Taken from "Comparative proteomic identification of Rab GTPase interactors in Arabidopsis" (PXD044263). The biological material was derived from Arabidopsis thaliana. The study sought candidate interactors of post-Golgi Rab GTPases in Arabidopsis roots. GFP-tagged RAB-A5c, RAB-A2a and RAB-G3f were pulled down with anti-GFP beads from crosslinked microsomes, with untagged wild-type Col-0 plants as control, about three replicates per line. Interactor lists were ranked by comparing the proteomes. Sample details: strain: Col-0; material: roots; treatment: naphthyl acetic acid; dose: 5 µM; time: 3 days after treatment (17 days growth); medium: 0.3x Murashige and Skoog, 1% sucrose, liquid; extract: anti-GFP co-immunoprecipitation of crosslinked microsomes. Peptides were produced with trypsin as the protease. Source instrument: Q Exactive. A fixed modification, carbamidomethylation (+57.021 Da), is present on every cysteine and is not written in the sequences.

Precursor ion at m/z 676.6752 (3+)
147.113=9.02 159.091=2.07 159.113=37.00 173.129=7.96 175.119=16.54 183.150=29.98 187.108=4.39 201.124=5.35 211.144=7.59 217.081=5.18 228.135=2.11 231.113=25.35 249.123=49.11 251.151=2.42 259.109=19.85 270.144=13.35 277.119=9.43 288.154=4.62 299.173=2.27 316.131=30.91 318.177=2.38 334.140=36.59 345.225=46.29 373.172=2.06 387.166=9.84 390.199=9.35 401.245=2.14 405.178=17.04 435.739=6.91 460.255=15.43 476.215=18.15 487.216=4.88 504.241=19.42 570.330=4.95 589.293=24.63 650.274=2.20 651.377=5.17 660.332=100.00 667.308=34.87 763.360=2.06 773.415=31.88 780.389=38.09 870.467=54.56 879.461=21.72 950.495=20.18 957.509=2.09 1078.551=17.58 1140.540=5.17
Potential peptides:
1. SSLLLHM[+15.9949]DGTSPIAEDIGR: very strong
Chemical formula: C85H142N24O31S
Error: +2.2 ppm
Backbone bonds with an ion: 11 of 18
Measured neutral mass: 2027.004 Da
Marked peaks:
175.119 y1
270.144 b3-H2O
288.154 b3
345.225 y3
401.245 b4
435.739 y8++
460.255 y4
589.293 y5
651.377 b6
660.332 y6
773.415 y7
870.467 y8
957.509 y9
1140.540 b11-H2O